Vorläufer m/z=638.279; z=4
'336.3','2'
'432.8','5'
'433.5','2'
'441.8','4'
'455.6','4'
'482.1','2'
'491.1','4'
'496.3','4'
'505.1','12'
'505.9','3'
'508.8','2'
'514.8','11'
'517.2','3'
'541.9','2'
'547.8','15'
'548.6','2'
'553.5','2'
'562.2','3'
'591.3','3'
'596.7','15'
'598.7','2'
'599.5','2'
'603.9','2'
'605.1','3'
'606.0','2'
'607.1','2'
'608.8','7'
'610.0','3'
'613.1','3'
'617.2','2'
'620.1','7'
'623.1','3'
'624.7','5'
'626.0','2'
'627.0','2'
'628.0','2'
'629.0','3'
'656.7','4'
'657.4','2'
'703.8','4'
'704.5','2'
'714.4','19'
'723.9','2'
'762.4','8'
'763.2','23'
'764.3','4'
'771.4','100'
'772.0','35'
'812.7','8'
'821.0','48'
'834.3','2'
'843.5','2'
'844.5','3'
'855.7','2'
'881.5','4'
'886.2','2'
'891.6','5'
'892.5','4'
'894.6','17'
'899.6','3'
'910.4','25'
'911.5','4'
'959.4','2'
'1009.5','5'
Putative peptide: KGGEFDEFVNDDTDDDLPVS[+79.9663]KK
Reliability: weak
Next best: KGGEFDEFVNDDT[+79.9663]DDDLPVSKK, weak
Protein match: RNA polymerase-associated protein CTR9 homolog (Ctr9, Q62018); Taxon: Mus musculus
Assignments (top candidate):
'336.3','2' (?)
'432.8','5' (?)
'433.5','2' (?)
'441.8','4' (?)
'455.6','4' (?)
'482.1','2' (?)
'491.1','4' (?)
'496.3','4' (?)
'505.1','12' (b9^2)
'505.9','3' (?)
'508.8','2' (?)
'514.8','11' (y13^3)
'517.2','3' (?)
'541.9','2' (?)
'547.8','15' (y14^3)
'548.6','2' (?)
'553.5','2' (?)
'562.2','3' (?)
'591.3','3' (?)
'596.7','15' (y15^3)
'598.7','2' (?)
'599.5','2' (?)
'603.9','2' (?)
'605.1','3' (?)
'606.0','2' (?)
'607.1','2' (?)
'608.8','7' (?)
'610.0','3' (?)
'613.1','3' (?)
'617.2','2' (?)
'620.1','7' (?)
'623.1','3' (?)
'624.7','5' (?)
'626.0','2' (?)
'627.0','2' (?)
'628.0','2' (?)
'629.0','3' (?)
'656.7','4' (y11^2)
'657.4','2' (?)
'703.8','4' (?)
'704.5','2' (?)
'714.4','19' (y12^2)
'723.9','2' (?)
'762.4','8' (?)
'763.2','23' (b7)
'764.3','4' (b7 13C)
'771.4','100' (y13^2)
'772.0','35' (?)
'812.7','8' (?)
'821.0','48' (y14^2)
'834.3','2' (?)
'843.5','2' (?)
'844.5','3' (?)
'855.7','2' (?)
'881.5','4' (?)
'886.2','2' (?)
'891.6','5' (?)
'892.5','4' (?)
'894.6','17' (y15^2)
'899.6','3' (?)
'910.4','25' (b8)
'911.5','4' (b8 13C)
'959.4','2' (?)
'1009.5','5' (b9)

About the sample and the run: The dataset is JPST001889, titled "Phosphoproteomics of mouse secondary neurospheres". Origin (species): Mus musculus. Sample conditions: material: secondary neurospheres (neural stem cells). Digested with trypsin. The spectra were recorded on LTQ Orbitrap. Low-resolution MS/MS; allow 0.5 m/z on fragment masses.